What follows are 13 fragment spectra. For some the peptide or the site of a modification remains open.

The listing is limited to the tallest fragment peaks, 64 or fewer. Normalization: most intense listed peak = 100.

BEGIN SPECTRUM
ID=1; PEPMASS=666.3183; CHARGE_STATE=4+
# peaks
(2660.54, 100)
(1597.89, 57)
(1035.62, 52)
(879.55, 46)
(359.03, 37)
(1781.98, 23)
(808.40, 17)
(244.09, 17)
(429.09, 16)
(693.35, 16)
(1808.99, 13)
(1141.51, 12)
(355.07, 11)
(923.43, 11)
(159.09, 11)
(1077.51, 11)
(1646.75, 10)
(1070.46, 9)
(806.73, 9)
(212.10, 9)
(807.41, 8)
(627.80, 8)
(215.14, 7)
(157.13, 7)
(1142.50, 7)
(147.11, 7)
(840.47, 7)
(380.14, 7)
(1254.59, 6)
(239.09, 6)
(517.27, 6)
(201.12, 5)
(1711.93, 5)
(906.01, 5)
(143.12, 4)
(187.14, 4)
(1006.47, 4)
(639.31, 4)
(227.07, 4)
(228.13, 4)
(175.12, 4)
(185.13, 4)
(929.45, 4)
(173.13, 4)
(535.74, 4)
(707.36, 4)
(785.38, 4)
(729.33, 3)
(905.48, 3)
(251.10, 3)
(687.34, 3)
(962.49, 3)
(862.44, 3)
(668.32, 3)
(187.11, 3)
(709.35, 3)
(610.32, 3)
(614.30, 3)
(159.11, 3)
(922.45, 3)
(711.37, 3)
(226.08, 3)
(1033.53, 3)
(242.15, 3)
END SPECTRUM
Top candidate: DQLEAHIQAAQAMLAM[+15.9949]DTDETSKK with an M+1 precursor [90%]
Bond coverage: 9 of 23
Peak identities: {"y1": 147.11, "b2-H2O": 226.08, "b2-NH3": 227.07, "b2": 244.09, "y9(2+)": 535.74, "y11(2+)": 627.80, "y6": 707.36, "y22(3+)": 806.73, "b7": 807.41, "y7": 808.40, "y8": 923.43, "y9-CH4SO": 1006.47, "y9": 1070.46, "y10-CH4SO": 1077.51, "y10": 1141.51, "y11": 1254.59}

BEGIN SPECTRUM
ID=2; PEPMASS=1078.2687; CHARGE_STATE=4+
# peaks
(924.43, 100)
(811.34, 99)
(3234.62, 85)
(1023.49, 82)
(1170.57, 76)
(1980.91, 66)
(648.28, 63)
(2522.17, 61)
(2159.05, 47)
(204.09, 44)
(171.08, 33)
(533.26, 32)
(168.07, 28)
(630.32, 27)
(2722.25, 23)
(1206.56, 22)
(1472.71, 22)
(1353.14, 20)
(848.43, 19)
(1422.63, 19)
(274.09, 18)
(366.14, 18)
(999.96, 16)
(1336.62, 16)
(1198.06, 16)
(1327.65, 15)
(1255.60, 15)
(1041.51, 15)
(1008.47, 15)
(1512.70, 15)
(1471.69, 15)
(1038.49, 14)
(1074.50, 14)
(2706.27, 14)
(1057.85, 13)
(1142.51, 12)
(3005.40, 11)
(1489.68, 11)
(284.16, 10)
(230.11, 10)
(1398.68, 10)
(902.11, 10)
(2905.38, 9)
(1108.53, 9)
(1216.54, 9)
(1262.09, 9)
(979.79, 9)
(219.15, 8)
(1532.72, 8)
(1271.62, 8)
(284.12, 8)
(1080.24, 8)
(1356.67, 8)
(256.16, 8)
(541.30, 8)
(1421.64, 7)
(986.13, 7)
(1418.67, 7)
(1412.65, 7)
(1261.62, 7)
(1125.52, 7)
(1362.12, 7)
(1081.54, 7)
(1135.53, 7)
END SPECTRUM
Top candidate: QTITFQEC[+57.0215]VHDDSRPALPSTQQLSVDSVFVLYN[+0.9840]QEEK [90%]
Error: -0.6 ppm
Bond coverage: 12 of 36
Peak identities: {"b2": 230.11, "y4": 533.26, "y5": 648.28, "y6": 811.34, "b7": 848.43, "y7": 924.43, "b17(2+)": 999.96, "y8": 1023.49, "y9": 1170.57, "b21-NH3(2+)": 1198.06, "b21(2+)": 1206.56, "b22-NH3(2+)": 1262.09, "y11": 1356.67, "b24-NH3(2+)": 1362.12, "y12": 1471.69, "b27-NH3(2+)": 1512.70, "b17-H2O": 1980.91, "b22-H2O": 2522.17, "b24-H2O": 2722.25}

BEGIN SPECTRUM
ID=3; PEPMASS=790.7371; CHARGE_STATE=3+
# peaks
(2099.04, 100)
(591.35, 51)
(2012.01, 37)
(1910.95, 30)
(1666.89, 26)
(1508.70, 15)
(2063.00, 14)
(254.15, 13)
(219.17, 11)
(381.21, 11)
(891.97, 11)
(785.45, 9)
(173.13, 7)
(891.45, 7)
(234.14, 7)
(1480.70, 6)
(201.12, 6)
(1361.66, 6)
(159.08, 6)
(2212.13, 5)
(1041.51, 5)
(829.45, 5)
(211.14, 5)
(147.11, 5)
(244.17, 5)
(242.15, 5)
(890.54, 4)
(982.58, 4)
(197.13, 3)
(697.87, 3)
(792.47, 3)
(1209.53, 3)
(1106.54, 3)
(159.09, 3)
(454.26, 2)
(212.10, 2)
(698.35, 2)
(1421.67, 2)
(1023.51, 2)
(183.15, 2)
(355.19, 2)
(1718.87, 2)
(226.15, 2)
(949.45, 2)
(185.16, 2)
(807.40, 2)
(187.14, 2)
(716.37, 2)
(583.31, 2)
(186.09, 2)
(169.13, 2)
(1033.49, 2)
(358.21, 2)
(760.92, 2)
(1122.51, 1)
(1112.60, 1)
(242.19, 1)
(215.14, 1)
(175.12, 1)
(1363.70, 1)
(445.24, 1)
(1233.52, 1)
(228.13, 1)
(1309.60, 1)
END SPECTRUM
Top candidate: ASISTEN[+0.9840]FRPNFDVSIPLFSK [50%]; or ASISTENFRPN[+0.9840]FDVSIPLFSK [45%]
Peak identities, assuming the first: {"y1": 147.11, "b2": 159.08, "int(SI-CO)": 173.13, "int(IP-CO)": 183.15, "int(SI)": 201.12, "int(IP)": 211.14, "int(PN)": 212.10, "y2": 234.14, "a3": 244.17, "b3-H2O": 254.15, "int(PLF)": 358.21, "y3": 381.21, "int(PLFS)": 445.24, "y5": 591.35, "y8": 890.54, "y15(2+)": 891.45, "y18-NH3(2+)": 1041.51, "y14": 1666.89, "y16": 1910.95, "y17": 2012.01, "y18": 2099.04, "y19": 2212.13}

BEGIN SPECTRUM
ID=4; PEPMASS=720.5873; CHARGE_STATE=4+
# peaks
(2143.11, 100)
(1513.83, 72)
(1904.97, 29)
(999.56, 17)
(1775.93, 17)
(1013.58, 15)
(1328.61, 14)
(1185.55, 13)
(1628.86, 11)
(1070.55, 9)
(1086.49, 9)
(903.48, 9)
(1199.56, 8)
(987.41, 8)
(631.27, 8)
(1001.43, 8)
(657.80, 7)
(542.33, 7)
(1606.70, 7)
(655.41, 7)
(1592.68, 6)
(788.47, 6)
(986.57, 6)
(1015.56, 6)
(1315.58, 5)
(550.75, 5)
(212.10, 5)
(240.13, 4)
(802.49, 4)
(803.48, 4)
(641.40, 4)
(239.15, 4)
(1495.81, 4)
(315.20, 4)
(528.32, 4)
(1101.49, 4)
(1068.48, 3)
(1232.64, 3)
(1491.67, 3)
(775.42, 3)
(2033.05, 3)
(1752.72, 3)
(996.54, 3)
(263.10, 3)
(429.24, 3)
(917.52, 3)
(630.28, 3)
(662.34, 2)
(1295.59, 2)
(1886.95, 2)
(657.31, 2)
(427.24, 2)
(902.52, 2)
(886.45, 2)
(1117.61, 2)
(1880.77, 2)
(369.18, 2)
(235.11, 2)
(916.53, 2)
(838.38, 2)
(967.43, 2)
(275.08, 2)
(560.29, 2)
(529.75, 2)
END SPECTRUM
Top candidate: no peptide assigned

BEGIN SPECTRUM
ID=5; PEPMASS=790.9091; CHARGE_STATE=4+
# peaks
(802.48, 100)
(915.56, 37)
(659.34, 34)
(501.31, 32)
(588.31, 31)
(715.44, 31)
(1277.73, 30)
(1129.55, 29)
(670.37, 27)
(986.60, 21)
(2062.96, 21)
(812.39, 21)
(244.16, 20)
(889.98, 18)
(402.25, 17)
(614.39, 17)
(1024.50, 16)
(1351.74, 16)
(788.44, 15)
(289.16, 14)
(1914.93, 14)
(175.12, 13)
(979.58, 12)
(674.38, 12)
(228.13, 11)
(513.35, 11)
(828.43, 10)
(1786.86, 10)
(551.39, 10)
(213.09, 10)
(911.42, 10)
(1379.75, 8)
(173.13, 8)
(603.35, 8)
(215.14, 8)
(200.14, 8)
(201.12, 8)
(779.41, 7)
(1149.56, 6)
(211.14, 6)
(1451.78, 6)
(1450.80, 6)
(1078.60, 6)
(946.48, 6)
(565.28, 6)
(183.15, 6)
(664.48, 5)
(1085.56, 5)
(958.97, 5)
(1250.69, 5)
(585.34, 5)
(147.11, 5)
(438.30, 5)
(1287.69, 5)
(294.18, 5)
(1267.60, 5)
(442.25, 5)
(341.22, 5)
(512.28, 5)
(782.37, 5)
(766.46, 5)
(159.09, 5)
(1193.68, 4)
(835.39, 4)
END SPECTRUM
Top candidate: AEASQLGH[+57.0215]KVSQMAQYFEPLTLAAVGAASK [15%]; or [+57.0215]-AEASQLGHKVSQMAQYFEPLTLAAVGAASK [10%]; or other [75%]
Peak identities, assuming the first: {"y1": 147.11, "y11(2+)": 501.31, "y7-H2O": 585.34, "y7": 603.35, "y8": 674.38, "b15(2+)": 812.39, "b17-NH3(2+)": 958.97, "b16": 1786.86, "b18": 2062.96}

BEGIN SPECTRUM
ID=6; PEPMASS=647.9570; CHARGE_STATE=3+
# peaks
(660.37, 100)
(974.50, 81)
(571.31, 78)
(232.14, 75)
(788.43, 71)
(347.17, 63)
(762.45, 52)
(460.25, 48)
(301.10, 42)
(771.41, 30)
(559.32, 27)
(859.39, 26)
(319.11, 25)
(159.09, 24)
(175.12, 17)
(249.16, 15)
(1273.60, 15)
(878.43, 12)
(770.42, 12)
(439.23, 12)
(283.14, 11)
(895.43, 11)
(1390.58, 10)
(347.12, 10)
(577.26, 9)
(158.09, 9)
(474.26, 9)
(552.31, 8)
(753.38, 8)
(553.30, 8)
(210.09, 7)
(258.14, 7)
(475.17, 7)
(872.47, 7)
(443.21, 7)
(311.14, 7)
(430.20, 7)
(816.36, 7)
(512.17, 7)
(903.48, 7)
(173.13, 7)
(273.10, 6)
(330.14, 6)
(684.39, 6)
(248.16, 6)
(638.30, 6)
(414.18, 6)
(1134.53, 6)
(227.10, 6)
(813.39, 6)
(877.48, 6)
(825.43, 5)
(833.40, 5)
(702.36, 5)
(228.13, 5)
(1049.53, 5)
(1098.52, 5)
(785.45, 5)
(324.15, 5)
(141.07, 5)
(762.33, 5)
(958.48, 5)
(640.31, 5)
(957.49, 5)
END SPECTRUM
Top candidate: FYLQGPEPEPGQGTEDR + a sodium ion in place of a proton (+21.982 Da) (site open) [40%]; or other [60%]
Peak identities: {"y1-NH3": 158.09, "y1": 175.12, "a2": 283.14, "b2": 311.14, "y8(2+)": 430.20, "y5": 577.26, "y7": 762.33, "y15(2+)": 816.36, "y8": 859.39, "y13": 1390.58}

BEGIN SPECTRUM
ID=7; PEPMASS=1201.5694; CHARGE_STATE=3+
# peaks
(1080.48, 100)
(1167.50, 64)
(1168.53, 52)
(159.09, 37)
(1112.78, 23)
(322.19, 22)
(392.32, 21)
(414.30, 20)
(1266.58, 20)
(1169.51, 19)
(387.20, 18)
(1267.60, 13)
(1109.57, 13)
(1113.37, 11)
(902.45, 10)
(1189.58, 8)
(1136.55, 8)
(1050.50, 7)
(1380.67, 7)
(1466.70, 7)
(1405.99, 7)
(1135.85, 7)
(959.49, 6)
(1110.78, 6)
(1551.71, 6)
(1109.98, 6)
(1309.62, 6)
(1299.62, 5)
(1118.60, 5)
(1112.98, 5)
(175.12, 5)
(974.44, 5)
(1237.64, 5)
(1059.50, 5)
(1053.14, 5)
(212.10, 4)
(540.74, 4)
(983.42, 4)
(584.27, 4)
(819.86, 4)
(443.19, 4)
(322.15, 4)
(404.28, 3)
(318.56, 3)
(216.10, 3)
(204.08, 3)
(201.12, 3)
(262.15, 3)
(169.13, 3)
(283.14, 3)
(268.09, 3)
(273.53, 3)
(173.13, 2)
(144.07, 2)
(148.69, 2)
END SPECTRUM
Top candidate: SLWIGYSFLMHTAAGAEGGGQSLVSPGSC[+57.0215]LEDFR with an M+2 precursor [90%]
Bond coverage: 9 of 33
Peak identities: {"W immonium": 159.09, "a2": 173.13, "y1": 175.12, "b2": 201.12, "int(QS)": 216.10, "y2": 322.19, "b3": 387.20, "y9(2+)": 540.74, "y10(2+)": 584.27, "y19-H2O(2+)": 974.44, "y8": 983.42, "b21-NH3(2+)": 1059.50, "y9": 1080.48, "y10": 1167.50, "y11": 1266.58, "b26(2+)": 1309.62, "y13": 1466.70}

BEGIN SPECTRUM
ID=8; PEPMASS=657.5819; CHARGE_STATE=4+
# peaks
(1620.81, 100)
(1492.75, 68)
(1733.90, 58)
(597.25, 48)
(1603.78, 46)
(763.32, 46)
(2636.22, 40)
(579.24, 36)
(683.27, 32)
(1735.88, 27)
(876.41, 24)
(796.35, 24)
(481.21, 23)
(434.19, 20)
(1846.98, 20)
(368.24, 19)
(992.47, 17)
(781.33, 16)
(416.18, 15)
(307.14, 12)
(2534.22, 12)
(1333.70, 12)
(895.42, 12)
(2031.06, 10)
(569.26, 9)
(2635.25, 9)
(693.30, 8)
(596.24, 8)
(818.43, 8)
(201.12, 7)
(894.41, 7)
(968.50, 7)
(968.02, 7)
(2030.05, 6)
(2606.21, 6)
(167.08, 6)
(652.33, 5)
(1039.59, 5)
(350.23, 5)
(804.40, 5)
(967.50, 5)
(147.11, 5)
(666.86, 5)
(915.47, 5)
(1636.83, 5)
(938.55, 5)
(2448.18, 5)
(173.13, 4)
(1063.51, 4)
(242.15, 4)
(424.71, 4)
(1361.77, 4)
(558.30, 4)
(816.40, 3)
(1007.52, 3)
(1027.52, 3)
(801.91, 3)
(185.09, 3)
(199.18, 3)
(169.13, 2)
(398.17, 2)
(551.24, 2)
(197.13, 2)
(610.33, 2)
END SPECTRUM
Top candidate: no peptide assigned

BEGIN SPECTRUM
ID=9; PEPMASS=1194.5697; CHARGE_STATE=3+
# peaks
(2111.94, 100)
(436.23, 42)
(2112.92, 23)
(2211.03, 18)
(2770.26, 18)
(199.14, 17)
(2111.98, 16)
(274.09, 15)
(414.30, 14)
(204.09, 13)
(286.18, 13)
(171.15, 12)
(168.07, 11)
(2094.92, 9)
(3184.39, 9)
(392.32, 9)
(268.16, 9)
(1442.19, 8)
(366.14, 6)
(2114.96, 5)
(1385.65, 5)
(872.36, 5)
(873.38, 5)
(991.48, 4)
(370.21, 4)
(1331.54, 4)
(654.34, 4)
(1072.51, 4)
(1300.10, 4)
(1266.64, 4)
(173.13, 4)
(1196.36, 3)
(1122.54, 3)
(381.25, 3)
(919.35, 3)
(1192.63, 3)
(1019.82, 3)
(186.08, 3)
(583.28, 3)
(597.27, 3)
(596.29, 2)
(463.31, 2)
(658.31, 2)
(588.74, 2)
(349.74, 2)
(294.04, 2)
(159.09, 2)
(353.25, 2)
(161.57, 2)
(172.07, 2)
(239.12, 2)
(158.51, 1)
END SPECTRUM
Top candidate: VVSLN[+0.9840]GELGDSWIVPLDNLTKDDLDEEEDTHL [30%]; or other [70%]
Peak identities: {"W immonium": 159.09, "a2": 171.15, "b2": 199.14, "b3-H2O": 268.16, "b3": 286.18, "y3": 370.21, "b4-H2O": 381.25, "y7": 872.36, "b11": 1072.51, "y18-NH3": 2094.92, "y18": 2111.98, "y19": 2211.03}

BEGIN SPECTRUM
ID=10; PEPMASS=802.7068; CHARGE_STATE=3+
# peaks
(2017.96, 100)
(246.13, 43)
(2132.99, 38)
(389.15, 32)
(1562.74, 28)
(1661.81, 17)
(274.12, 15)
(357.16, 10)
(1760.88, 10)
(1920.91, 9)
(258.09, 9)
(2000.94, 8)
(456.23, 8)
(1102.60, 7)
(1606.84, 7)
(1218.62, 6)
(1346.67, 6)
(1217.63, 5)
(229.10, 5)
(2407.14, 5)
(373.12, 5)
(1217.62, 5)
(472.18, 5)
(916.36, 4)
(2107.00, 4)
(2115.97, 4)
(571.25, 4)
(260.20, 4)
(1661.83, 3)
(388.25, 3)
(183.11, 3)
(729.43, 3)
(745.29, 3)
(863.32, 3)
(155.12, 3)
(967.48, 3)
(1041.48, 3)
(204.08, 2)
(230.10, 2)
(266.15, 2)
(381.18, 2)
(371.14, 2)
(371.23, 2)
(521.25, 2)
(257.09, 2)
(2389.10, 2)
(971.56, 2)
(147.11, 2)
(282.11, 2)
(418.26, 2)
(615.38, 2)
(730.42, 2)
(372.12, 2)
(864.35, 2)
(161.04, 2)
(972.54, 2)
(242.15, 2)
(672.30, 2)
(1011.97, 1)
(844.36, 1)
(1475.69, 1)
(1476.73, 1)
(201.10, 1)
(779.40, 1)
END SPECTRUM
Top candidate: C[+57.0215]LDPC[+57.0215]VVSEEN[+0.9840]MNKNNIQLK [95%]
Error: -1.6 ppm
Bond coverage: 14 of 19
Peak identities: {"y1": 147.11, "int(PC[+57.0215]-CO)": 230.10, "int(IQ)": 242.15, "a2": 246.13, "int(PC[+57.0215])": 258.09, "y2": 260.20, "b2": 274.12, "int(PC[+57.0215]V)": 357.16, "b3-H2O": 371.14, "y3-NH3": 371.23, "int(DPC[+57.0215])": 373.12, "y3": 388.25, "b3": 389.15, "int(PC[+57.0215]VV)": 456.23, "int(DPC[+57.0215]V)": 472.18, "y5": 615.38, "int(PC[+57.0215]VVSE)": 672.30, "b6": 745.29, "b7": 844.36, "y8": 971.56, "y9": 1102.60, "y10": 1217.63, "y11": 1346.67, "y13": 1562.74, "y14": 1661.81, "y15": 1760.88, "y16": 1920.91, "y17-NH3": 2000.94, "y17": 2017.96, "y18-NH3": 2115.97, "y18": 2132.99}

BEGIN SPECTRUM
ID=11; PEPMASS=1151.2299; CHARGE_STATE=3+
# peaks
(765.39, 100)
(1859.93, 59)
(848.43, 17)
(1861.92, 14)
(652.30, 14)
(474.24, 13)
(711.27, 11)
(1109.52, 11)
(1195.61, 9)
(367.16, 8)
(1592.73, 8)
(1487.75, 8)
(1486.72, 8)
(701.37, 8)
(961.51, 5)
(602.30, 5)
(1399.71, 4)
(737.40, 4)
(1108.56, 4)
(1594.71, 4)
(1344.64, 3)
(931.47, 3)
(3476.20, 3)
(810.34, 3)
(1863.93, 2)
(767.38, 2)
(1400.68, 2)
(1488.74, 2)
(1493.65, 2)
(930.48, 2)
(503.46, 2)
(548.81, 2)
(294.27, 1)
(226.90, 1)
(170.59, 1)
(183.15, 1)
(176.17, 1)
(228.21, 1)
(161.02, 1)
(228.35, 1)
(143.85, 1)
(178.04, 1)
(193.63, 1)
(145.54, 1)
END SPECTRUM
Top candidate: [+26.0157]-HSQTTAIPSC[+57.0215]PEGTVPLYSGFSFLFVQGNQR [35%]; or other [65%]
Peak identities: {"y4": 474.24, "y5": 602.30, "b6": 652.30, "y6": 701.37, "b7": 765.39, "y7": 848.43, "y16(2+)": 930.48, "b9-H2O": 931.47, "y8": 961.51, "y10": 1195.61, "y12": 1399.71, "y25(2+)": 1400.68, "y13": 1486.72, "b14": 1493.65, "b15": 1592.73, "y16": 1859.93}

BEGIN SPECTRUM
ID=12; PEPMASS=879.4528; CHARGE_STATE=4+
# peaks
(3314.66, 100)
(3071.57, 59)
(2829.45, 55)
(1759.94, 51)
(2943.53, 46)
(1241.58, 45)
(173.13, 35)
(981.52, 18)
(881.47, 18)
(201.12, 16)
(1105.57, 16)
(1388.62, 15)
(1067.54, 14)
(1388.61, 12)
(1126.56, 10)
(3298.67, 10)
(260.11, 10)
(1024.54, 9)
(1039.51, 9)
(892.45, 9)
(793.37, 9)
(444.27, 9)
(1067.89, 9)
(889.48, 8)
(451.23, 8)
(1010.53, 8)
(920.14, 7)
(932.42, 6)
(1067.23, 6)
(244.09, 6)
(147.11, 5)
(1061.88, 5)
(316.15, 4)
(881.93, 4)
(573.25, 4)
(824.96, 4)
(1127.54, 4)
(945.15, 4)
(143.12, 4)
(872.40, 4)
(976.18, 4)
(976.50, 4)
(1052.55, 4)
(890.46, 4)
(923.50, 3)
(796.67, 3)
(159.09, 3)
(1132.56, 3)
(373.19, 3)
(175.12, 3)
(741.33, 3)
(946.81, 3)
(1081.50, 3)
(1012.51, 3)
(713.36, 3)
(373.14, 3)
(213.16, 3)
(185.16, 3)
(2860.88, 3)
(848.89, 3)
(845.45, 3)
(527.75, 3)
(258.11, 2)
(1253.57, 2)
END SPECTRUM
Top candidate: SLDQEIARPLENENQEFLKSLKEESVEAVK[+42.0106] [30%]; or other [70%]
Peak identities: {"K(ac) immonium": 143.12, "a2": 173.13, "b2": 201.12, "int(DQ)": 244.09, "int(QE)": 258.11, "b3": 316.15, "int(DQE)": 373.14, "b5": 573.25, "y14(2+)": 824.96, "y15(2+)": 889.48, "y23(3+)": 920.14, "y25(3+)": 981.52, "b9": 1010.53, "y26(3+)": 1024.54, "y27(3+)": 1067.23, "y28(3+)": 1105.57, "y15-H2O": 1759.94, "y24": 2829.45, "y26": 3071.57, "y28": 3314.66}

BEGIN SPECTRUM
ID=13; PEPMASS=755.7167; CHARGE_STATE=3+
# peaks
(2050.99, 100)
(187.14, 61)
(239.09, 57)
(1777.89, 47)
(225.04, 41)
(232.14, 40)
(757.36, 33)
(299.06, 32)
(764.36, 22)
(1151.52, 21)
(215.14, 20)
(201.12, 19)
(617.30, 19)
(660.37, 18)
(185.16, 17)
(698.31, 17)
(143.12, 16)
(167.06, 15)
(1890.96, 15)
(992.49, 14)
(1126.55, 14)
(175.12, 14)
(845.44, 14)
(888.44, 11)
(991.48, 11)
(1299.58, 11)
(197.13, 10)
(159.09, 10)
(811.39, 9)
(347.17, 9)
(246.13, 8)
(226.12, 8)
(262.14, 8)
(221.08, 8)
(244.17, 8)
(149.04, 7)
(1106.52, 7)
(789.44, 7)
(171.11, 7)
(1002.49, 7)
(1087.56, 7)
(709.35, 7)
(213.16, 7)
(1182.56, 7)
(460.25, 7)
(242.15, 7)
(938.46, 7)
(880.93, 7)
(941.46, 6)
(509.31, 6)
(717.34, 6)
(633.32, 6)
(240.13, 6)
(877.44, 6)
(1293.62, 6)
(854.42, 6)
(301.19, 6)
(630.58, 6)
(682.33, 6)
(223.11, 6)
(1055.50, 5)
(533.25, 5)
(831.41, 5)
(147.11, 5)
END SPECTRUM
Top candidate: TIC[+57.0215]IETIK[+14.0157]GTC[+57.0215]WQTVIDGR [70%]; or TIC[+57.0215]IE[+14.0157]TIKGTC[+57.0215]WQTVIDGR [10%]; or other [20%]
Peak identities, assuming the first: {"W immonium": 159.09, "y1": 175.12, "int(VI-CO)": 185.16, "a2": 187.14, "b2-H2O": 197.13, "int(TV)": 201.12, "int(VI)": 213.16, "b2": 215.14, "y2": 232.14, "int(K[+14.0157]GT)": 301.19, "y3": 347.17, "y4": 460.25, "b5": 617.30, "y6": 660.37, "y12-NH3(2+)": 709.35, "b7": 831.41, "y15-NH3(2+)": 880.93, "y15": 1777.89, "y16": 1890.96, "y17": 2050.99}

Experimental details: Biological source: Homo sapiens. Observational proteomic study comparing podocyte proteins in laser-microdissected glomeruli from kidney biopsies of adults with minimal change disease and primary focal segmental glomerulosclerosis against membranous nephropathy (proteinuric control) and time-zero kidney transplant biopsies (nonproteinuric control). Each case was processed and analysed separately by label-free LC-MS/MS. Digest: trypsin. Source instrument: Q Exactive.